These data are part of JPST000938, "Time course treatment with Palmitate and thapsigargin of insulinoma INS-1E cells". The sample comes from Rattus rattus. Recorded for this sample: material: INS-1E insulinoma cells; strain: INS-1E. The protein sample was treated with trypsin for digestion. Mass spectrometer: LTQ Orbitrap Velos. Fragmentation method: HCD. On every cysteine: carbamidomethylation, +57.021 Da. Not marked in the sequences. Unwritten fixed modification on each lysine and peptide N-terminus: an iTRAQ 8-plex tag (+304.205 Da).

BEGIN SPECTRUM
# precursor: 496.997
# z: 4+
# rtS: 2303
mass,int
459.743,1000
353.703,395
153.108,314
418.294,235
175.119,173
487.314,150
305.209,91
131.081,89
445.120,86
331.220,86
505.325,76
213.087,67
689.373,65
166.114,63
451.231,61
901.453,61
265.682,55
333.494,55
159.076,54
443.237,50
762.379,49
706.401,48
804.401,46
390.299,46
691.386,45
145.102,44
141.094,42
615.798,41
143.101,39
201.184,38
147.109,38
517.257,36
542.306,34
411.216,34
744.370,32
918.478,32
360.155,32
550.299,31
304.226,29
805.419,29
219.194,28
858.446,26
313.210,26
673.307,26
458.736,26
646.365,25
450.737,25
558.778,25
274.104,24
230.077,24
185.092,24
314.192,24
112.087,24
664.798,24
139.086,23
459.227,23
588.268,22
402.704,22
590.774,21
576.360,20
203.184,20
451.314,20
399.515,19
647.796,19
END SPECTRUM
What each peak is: immonium R-NH3 = 112.09, internal-SA-CO = 131.08, internal-SA = 159.08, y2²⁺ = 166.11, y1 = 175.12, internal-DP-CO = 185.09, internal-DP = 213.09, internal-DN = 230.08, internal-SAD = 274.10, intact tag = 305.21, y2-H2O = 313.21, y2-NH3 = 314.19, y2 = 331.22, y5²⁺ = 353.70, internal-PDF = 360.16, a1 = 390.30, y6-NH3²⁺ = 402.70, y6²⁺ = 411.22, b1 = 418.29, y3-NH3 = 443.24, y7-H2O²⁺ = 450.74, y7-NH3²⁺ = 451.23, internal-PDFV = 459.23, y7²⁺ = 459.74, b2-H2O = 487.31, b2 = 505.33, y8²⁺ = 517.26, y4-NH3 = 542.31, y9-CH4SO²⁺ = 558.78, b3 = 576.36, internal-PDFVE = 588.27, y9²⁺ = 590.77, y10-CH4SO²⁺ = 615.80, y10²⁺ = 647.80, y5-NH3 = 689.37, b4 = 691.39, y5 = 706.40, internal-PDFVER = 744.37, y6-NH3 = 804.40, y7-NH3 = 901.45, y7 = 918.48
Rank 1: LSADNM(ox)DPDFVERR - very high, 99%
Modified residues: oxidation on M6; Calculated monoisotopic mass: 1983.9627 Da; Explained intensity: 76%; Bonds covered: 11 of 13; Order not fixed by the main ion series: F10-E12